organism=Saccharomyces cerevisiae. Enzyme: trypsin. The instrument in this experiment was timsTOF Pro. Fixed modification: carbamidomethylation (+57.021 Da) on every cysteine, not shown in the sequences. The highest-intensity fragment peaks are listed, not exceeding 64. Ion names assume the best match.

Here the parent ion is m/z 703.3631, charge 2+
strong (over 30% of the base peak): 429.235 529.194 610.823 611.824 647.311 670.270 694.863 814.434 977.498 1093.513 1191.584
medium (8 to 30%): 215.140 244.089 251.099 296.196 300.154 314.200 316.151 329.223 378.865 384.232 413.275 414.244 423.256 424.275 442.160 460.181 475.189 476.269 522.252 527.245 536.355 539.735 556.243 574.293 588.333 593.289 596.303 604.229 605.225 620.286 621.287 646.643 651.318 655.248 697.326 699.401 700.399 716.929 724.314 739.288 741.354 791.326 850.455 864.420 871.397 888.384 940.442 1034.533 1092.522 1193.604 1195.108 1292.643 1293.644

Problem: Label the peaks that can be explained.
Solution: 423.256 is y3 +LYK | 536.355 is y4 +L | 699.401 is y5 +Y | 814.434 is y6 +D | 977.498 is y7 +Y | 1092.522 is y8 +D | 1191.584 is y9 +V | 596.303 is y9++ | 1292.643 is y10 +T | 215.140 is b2 +LT | 429.235 is b4 +VD | 296.196 is b3-H2O | 574.293 is b5-H2O | 694.863 is p-NH3++ | 316.151 is TVD internal | 442.160 is YDY internal | 1293.644 is y10 13C

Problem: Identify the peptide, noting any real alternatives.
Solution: LTVDYDYLLYK (0.99)

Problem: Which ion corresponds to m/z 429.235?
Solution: The identity of the m/z 429.235 peak is b4: the first 4 residues (LTVD), charge 1+.

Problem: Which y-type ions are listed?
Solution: y3, y4, y5, y6, y7, y8, y9 and y10.

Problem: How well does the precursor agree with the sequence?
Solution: The expected m/z is 703.3661, making the error -4.3 ppm.